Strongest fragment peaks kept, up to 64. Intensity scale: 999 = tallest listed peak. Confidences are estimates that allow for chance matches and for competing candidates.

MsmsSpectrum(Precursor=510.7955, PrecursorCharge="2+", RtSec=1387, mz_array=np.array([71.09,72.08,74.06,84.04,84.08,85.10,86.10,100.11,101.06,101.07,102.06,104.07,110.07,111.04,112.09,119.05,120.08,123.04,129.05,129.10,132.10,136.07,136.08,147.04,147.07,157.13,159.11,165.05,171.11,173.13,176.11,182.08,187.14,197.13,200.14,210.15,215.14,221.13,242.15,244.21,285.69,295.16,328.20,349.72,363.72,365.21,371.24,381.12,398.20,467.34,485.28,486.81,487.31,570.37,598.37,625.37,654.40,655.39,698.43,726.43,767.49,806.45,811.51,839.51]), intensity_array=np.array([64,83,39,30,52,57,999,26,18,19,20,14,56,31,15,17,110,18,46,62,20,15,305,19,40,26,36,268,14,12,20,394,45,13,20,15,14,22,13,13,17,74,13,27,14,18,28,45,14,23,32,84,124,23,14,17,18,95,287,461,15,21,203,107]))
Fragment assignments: imm(L/I) 86.10; b7 726.43; y1 182.08; imm(Y) 136.08; a7 698.43; a8 811.51; b8 839.51; b6 655.39; y2 295.16; a2 187.14; a1 74.06; b4 485.28; b3 371.24; a5 570.37; y7 806.45; imm(R-NH3) 112.09; LG internal 171.11; b7++ 363.72; b5 598.37; b2 215.14; LGA internal 242.15; b6++ 328.20; b2-H2O 197.13
Peptide: TLRNLGALY
Probability correct: 0.99
Other candidates: none in contention
Backbone bonds with an ion: 7 of 8
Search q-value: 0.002
Organism: Homo sapiens
Observed mass: 1019.576 Da
Order not fixed by the main ion series: T1-L2

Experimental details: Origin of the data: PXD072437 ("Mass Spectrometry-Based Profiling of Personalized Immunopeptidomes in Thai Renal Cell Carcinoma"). The sample under study is from Homo sapiens. Experimental condition: material: kidney tumour tissue; clinical group: renal cell carcinoma; extract: HLA class I immunopeptides (W6/32 immunoprecipitation); fraction: 4. Digestion protocol: none (no protease). Spectra from Q Exactive HF.